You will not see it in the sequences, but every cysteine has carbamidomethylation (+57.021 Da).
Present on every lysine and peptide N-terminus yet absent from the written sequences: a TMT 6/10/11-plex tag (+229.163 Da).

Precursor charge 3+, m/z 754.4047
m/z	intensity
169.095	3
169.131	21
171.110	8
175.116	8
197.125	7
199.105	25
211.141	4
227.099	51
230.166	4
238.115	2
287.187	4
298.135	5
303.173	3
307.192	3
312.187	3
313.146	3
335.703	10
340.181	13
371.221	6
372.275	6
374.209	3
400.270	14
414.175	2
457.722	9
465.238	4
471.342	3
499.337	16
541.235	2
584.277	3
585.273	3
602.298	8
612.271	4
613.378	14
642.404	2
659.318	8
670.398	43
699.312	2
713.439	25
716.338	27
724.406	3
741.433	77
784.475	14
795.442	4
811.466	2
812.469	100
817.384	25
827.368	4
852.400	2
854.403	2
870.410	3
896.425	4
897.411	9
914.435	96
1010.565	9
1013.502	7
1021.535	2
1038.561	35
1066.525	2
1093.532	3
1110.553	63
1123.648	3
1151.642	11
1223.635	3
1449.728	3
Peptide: GIVNGAAPELPVPTGGPMAGAR (confidence 0.99)
Elemental formula: C96[13C]4H166N27[15N]O29S; Theoretical neutral mass: 2260.2201 Da; Cleavages seen: 18 of 21; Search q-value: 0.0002; Neutral mass: 2260.192 Da; Residues whose order the peaks leave open: P8-E9, P17-M18, G20-A21
What each peak is: 175.116 = y1; 303.173 = y3; 374.209 = y4; 602.298 = y6; 659.318 = y7; 716.338 = y8; 817.384 = y9; 914.435 = y10; 457.722 = y10^2; 1013.502 = y11; 1110.553 = y12; 1223.635 = y13; 1449.728 = y15; 287.187 = b1; 400.270 = b2; 499.337 = b3; 613.378 = b4; 670.398 = b5; 741.433 = b6; 812.469 = b7; 1038.561 = b9; 1151.642 = b10; 585.273 = y6-17; 699.312 = y8-17; 896.425 = y10-18; 897.411 = y10-17; 1093.532 = y12-17; 724.406 = b6-17; 795.442 = b7-17; 1021.535 = b9-17; 372.275 = a2; 471.342 = a3; 642.404 = a5; 713.439 = a6; 784.475 = a7; 1010.565 = a9; 1123.648 = a10; 169.095 = internal AP; 169.131 = internal PV-28; 171.110 = internal PT-28; 197.125 = internal PV; 199.105 = internal PT; 211.141 = internal LP; 227.099 = internal PE; 298.135 = internal APE; 313.146 = internal PTGG; 340.181 = internal PEL; 541.235 = internal PTGGPM; 230.166 = intact tag

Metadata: Source organism: Mus musculus. Experimental condition: run type: fraction series; material: striatum; mixed conditions: vehicle + L-dopa and sitagliptin + L-dopa; fraction: fraction 07. Protein digestion was performed with trypsin. Spectra were acquired by HCD fragmentation; the instrument was Orbitrap Exploris 240.